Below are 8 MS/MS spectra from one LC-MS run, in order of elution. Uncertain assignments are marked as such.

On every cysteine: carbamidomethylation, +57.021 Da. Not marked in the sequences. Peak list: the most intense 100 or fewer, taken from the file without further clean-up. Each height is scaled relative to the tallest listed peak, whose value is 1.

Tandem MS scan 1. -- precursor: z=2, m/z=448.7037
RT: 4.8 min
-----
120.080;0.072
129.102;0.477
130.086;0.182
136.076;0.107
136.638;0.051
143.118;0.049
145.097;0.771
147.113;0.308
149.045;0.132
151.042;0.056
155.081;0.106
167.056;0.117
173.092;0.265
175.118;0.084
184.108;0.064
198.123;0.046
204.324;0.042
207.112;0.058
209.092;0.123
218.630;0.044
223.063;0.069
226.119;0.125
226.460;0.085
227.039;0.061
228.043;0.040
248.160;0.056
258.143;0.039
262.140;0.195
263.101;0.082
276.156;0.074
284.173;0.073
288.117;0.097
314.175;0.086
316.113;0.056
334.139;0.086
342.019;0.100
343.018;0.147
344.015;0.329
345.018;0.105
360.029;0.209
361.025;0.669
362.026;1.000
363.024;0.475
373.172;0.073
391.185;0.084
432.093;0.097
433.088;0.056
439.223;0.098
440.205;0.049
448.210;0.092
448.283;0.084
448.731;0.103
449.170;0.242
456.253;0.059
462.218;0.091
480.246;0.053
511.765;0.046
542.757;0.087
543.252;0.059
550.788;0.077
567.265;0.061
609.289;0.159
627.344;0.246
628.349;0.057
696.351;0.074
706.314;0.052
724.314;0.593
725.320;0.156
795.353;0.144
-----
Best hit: TADFAEDK
Certainty: high, 99%
Lower-ranked matches: none in contention
Marked peaks: 145.097 is a2, 724.314 is y6, 129.102 is y1-18, 147.113 is y1, 173.092 is b2, 262.140 is y2, 130.086 is y1-17, 609.289 is y5, 725.320 is y6 iso1, 795.353 is y7, 155.081 is b2-18, 288.117 is b3, 462.218 is y4, 334.139 is int. ADF, 391.185 is y3, 373.172 is y3-18, 120.080 is F immonium, 316.113 is int. AED

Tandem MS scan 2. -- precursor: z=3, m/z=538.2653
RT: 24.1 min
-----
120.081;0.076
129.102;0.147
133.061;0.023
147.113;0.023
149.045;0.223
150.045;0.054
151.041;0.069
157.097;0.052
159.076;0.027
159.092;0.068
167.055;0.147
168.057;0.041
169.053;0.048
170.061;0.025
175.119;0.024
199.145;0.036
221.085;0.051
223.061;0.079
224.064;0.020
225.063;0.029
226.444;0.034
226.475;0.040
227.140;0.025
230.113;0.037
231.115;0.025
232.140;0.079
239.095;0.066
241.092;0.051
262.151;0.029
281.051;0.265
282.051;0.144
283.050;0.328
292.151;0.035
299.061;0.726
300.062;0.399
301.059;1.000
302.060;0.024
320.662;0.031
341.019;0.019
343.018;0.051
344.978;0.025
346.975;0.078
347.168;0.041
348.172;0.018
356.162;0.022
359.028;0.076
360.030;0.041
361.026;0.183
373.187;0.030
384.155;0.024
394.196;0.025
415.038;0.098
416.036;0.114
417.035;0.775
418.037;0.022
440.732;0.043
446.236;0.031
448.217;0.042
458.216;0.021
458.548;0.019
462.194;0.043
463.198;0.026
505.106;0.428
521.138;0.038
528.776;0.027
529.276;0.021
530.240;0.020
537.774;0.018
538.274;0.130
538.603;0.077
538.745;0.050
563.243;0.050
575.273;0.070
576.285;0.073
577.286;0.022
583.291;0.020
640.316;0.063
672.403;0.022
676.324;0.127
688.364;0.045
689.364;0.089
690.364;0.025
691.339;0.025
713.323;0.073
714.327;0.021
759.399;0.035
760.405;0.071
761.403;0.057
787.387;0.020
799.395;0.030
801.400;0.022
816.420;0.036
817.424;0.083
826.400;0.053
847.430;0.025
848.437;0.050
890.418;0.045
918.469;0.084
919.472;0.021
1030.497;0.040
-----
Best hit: TRPQDDLFGHVN(deam)GR
Certainty: fairly high, 90%
Lower-ranked matches: none in contention
Marked peaks: 232.140 is y2, 120.081 is F immonium, 713.323 is b6, 575.273 is b10-18^2+, 640.316 is y6, 826.400 is b7, 347.168 is y3, 1030.497 is b9, 292.151 is y5^2+, 320.662 is y6^2+, 446.236 is y4, 394.196 is y7^2+, 175.119 is y1, 714.327 is b6 iso1, 787.387 is y7, 583.291 is y5, 348.172 is y3 iso1

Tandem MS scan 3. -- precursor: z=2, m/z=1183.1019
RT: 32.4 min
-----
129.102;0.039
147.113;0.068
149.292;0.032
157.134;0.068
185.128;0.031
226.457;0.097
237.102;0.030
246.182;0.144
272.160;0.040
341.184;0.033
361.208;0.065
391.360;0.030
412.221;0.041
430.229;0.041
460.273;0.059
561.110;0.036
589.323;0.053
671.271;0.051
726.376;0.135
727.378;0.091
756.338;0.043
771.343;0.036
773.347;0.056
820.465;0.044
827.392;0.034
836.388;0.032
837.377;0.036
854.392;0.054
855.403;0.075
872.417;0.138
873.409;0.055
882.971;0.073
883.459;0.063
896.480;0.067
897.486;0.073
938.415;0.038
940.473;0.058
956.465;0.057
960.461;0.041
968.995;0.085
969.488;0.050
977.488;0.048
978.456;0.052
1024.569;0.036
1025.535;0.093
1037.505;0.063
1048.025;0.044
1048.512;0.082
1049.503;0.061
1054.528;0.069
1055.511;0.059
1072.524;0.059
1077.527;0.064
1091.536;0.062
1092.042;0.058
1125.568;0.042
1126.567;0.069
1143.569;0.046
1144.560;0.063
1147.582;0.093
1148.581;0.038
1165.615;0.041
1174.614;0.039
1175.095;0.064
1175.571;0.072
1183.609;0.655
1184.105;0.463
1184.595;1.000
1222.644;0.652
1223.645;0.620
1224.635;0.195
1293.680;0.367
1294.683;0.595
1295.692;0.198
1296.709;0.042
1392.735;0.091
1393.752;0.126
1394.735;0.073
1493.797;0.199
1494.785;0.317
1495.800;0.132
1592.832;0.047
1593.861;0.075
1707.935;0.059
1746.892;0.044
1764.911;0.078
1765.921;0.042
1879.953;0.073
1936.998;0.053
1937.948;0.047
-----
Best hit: ALSSAGNGN(deam)VTVAPTGAGIHEVDVK
Certainty: medium, 75%
Lower-ranked matches: ALSSAGN(deam)GNVTVAPTGAGIHEVDVK - very low, 20%
The fragments leave the site open.
Marked peaks (first sequence): 1222.644 is y12, 1223.645 is y12 iso1, 1293.680 is y13, 1493.797 is y15, 246.182 is y2, 872.417 is b10, 726.376 is y6, 1147.582 is y24^2+, 1392.735 is y14, 727.378 is y6 iso1, 1764.911 is y18, 882.971 is y18^2+, 897.486 is y8 iso1, 1054.528 is b12-18, 157.134 is a2, 147.113 is y1, 896.480 is y8, 361.208 is y3, 1055.511 is b12-17, 460.273 is y4, 1072.524 is b12, 773.347 is b9, 854.392 is b10-18, 589.323 is y5, 1143.569 is b13, 1746.892 is y18-18, 1765.921 is y18 iso1, 430.229 is b5, 412.221 is b5-18, 272.160 is b3, 129.102 is y1-18, 341.184 is b4-18, 185.128 is b2

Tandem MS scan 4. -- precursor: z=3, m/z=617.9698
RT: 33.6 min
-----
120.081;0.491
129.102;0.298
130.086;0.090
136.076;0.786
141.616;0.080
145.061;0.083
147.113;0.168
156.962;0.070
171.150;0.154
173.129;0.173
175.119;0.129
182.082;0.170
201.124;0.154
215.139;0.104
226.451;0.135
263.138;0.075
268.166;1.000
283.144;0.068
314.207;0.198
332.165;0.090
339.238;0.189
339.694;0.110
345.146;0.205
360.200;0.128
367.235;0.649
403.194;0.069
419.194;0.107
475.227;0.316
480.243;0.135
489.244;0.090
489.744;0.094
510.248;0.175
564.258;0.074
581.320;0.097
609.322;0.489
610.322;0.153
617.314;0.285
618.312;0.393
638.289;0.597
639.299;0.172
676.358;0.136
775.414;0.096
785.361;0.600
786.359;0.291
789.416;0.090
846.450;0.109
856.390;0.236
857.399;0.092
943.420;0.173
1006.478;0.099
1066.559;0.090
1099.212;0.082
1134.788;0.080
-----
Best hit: MGLHAVPTTSAFYDNAR selected as M+1
Certainty: high, 99%
Lower-ranked matches: none in contention
Marked peaks: 268.166 is int. AVP, 136.076 is Y immonium, 785.361 is y6, 638.289 is y5, 120.081 is F immonium, 609.322 is b6, 475.227 is y4, 786.359 is y6 iso1, 856.390 is y7, 510.248 is b5, 943.420 is y8, 610.322 is b6 iso1, 175.119 is y1, 360.200 is y3, 581.320 is a6, 489.744 is b10-18^2+ iso1, 857.399 is y7 iso1, 489.244 is b10-18^2+, 789.416 is b8-18, 564.258 is y10-18^2+

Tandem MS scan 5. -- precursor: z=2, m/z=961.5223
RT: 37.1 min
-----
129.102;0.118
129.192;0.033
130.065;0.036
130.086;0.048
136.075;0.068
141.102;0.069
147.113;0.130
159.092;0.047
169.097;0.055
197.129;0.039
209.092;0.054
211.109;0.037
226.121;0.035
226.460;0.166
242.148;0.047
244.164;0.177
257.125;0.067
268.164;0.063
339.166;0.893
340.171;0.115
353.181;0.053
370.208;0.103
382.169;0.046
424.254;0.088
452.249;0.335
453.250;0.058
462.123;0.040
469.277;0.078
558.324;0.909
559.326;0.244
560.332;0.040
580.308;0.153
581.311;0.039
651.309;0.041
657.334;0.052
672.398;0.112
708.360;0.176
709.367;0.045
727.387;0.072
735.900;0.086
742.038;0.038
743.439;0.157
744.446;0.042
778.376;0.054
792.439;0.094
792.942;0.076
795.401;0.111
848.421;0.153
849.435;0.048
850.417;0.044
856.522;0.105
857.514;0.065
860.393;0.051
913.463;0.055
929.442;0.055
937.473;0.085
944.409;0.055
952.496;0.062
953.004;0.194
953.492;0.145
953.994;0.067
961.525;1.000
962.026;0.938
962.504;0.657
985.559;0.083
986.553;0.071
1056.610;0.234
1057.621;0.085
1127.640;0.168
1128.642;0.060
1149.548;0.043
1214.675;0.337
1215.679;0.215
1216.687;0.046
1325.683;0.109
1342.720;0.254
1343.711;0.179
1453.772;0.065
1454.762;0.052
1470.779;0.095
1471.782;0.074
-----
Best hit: Q(-nh3)VQLQQSGAELAKPGASVK
Certainty: very low, 25%
Lower-ranked matches: QVQ(-nh3)LQQSGAELAKPGASVK - very low, 10%; none of these - medium, 65%
The fragments leave the site open.
Marked peaks (first sequence): 961.525 is p^2+, 962.026 is p^2+ iso1, 558.324 is y6, 339.166 is b3, 1214.675 is y13, 452.249 is b4, 1342.720 is y14, 559.326 is y6 iso1, 1215.679 is y13 iso1, 953.004 is p-17^2+, 708.360 is b6, 1127.640 is y12, 580.308 is b5, 147.113 is y1, 129.102 is y1-18, 340.171 is b3 iso1, 795.401 is b7, 370.208 is int. QLQ, 1470.779 is y15, 792.439 is y16^2+, 424.254 is a4, 735.900 is y15^2+, 469.277 is int. VQLQ, 792.942 is y16^2+ iso1, 1471.782 is y15 iso1, 727.387 is y15-17^2+, 257.125 is int. QQ, 1453.772 is y15-17, 1128.642 is y12 iso1, 453.250 is b4 iso1, 778.376 is b7-17, 130.086 is y1-17, 242.148 is int. QL, 1216.687 is y13 iso2, 709.367 is b6 iso1, 560.332 is y6 iso2, 581.311 is b5 iso1, 211.109 is b2, 226.121 is int. PGA

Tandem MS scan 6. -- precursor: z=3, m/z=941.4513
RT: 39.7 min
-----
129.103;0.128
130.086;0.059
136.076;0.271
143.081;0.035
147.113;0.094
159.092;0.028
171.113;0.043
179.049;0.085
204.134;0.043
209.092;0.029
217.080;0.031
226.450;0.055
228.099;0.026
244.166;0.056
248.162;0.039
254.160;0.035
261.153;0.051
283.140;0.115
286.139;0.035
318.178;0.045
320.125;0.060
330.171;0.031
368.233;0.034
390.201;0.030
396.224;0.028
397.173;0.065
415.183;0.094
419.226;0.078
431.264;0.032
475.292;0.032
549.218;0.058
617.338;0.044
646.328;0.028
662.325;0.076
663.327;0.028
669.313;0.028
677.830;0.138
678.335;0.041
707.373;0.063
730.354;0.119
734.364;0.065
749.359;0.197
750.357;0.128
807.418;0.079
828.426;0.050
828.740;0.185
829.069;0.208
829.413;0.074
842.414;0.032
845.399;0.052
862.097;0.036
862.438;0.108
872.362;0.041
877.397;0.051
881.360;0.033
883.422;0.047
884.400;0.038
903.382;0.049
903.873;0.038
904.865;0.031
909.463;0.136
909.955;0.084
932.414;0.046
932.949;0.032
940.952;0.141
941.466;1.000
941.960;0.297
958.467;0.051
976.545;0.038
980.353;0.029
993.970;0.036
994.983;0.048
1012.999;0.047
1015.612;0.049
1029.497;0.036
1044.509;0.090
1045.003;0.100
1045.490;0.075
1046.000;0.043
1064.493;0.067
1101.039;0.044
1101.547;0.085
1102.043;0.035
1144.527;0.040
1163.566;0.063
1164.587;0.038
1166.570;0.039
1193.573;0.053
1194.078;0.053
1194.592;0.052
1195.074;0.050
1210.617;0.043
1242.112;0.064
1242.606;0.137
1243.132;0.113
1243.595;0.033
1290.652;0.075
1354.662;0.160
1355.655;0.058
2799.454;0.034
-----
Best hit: KGFQASDGSSVVVSENAEALDPEDLEK selected as M+1
Certainty: fairly high, 85%
Lower-ranked matches: none of these - very low, 15%
Marked peaks: 129.103 is y1-18, 730.354 is y6, 1045.003 is y20^2+ iso1, 147.113 is y1, 1044.509 is y20^2+, 1064.493 is b11, 1163.566 is b12, 130.086 is y1-17, 845.399 is y7, 958.467 is y8, 1029.497 is y9

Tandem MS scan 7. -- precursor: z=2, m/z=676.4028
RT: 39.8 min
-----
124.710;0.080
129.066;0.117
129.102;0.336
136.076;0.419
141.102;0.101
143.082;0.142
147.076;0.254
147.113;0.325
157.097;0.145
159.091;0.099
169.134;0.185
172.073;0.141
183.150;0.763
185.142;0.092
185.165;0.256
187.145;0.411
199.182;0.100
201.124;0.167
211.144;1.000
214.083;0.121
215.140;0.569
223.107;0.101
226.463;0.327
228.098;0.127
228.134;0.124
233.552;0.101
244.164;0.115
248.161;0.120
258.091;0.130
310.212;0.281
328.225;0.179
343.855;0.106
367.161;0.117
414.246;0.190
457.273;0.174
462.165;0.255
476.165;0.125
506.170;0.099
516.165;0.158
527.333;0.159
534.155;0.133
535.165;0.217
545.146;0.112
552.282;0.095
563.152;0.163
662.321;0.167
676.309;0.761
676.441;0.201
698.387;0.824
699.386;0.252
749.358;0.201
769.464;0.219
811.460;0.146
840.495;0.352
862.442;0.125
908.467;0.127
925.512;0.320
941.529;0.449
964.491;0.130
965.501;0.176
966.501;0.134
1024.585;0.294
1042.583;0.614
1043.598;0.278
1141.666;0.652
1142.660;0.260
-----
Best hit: PLVTTAELIAPAR
Certainty: high, 98%
Lower-ranked matches: none in contention
Marked peaks: 211.144 is b2, 183.150 is a2, 1141.666 is y11, 1042.583 is y10, 941.529 is y9, 840.495 is y8, 1024.585 is y10-18, 310.212 is b3, 1142.660 is y11 iso1, 769.464 is y7, 414.246 is y4, 527.333 is y5

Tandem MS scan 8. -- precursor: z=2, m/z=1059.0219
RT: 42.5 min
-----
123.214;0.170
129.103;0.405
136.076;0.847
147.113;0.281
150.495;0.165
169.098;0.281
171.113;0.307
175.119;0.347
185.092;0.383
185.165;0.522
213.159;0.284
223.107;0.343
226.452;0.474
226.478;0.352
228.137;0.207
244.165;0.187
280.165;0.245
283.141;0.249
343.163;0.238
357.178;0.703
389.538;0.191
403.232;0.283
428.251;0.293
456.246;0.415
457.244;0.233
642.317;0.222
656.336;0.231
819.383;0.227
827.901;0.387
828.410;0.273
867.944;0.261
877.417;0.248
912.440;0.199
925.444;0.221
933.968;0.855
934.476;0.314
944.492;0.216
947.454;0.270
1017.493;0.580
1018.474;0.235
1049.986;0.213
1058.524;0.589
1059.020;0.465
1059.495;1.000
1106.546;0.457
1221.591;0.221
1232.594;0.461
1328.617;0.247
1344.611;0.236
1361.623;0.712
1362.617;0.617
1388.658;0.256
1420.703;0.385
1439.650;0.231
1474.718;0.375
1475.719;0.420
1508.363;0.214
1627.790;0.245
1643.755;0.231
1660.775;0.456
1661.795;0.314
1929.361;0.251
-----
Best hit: AVADVWLENTGSQDDLVQR selected as M+1
Certainty: fairly high, 90%
Lower-ranked matches: none in contention
Marked peaks: 1361.623 is y12, 357.178 is b4, 1362.617 is y12 iso1, 1058.524 is p^2+, 1017.493 is y9, 1059.020 is p^2+ iso1, 1232.594 is y11, 1660.775 is y14, 1475.719 is y13 iso1, 456.246 is b5, 1474.718 is y13, 175.119 is y1, 171.113 is b2, 428.251 is a5, 1344.611 is y12-17, 1643.755 is y14-17, 642.317 is b6, 1049.986 is p-17^2+

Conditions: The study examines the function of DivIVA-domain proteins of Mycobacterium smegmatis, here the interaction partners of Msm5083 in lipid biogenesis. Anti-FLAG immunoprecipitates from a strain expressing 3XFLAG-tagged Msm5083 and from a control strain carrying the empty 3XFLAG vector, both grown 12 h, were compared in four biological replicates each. Sample conditions: organism: Mycobacterium smegmatis; material: cell lysate immunoprecipitate; treatment: anti-FLAG pull-down; time: 12 h growth. Digested with trypsin. These are HCD spectra acquired on orbitrap.